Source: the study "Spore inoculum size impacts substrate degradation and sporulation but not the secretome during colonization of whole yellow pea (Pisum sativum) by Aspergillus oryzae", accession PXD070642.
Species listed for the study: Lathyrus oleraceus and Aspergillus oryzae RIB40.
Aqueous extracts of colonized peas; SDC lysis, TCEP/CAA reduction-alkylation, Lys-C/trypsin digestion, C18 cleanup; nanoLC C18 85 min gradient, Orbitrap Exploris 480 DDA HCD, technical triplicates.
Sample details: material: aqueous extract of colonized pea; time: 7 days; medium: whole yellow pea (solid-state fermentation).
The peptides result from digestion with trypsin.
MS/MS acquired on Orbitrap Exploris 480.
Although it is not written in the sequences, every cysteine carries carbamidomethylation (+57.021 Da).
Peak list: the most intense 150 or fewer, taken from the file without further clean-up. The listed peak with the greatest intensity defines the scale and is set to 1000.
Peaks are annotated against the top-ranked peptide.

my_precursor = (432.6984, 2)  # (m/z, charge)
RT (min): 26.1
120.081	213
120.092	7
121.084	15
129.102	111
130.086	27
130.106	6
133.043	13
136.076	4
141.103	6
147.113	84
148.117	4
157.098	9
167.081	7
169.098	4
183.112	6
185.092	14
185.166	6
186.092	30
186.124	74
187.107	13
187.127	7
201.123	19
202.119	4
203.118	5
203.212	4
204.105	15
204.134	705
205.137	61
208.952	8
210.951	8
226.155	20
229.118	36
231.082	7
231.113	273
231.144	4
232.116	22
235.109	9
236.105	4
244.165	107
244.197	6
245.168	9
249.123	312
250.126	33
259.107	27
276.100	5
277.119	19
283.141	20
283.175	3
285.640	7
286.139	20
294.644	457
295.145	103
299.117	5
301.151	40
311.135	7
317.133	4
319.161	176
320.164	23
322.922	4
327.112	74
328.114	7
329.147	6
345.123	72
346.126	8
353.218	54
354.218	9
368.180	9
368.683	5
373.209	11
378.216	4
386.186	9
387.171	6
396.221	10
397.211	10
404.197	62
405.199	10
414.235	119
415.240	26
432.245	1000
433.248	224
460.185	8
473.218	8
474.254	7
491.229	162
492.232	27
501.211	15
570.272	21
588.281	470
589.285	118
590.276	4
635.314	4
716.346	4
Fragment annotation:
y1+	147.113
y2+	244.165
y3+	404.197
y4+	491.229
y5+	588.281
y5++	294.644
y6++	368.180
b2+	277.119
y1-H2O+	129.102
y1-NH3+	130.086
y2-H2O+	226.155
y3-H2O+	386.186
y3-NH3+	387.171
y4-H2O+	473.218
y5-H2O+	570.272
y5-H2O++	285.640
b2-H2O+	259.107
a2+	249.123
int(PS-CO)	157.098
int(PS-H2O)	167.081
int(PS)	185.092
int(PSC-H2O)	327.112
int(PSC)	345.123
immonium F	120.081
immonium C(cam)	133.043
immonium F 13C	121.084
y1-H2O+ 13C	130.106
y1+ 13C	148.117
y2+ 13C	245.168
a2+ 13C	250.126
y5++ 13C	295.145
int(PSC-H2O) 13C	328.114
int(PSC) 13C	346.126
y6++ 13C	368.683
y3+ 13C	405.199
y4+ 13C	492.232
y5+ 13C	589.285
ID: EFPSCPK
How sure: 99%
Monoisotopic mass: 863.3847 Da; Explained intensity: 46%; Backbone bonds with an ion: 6 of 6; Taxon: Aspergillus oryzae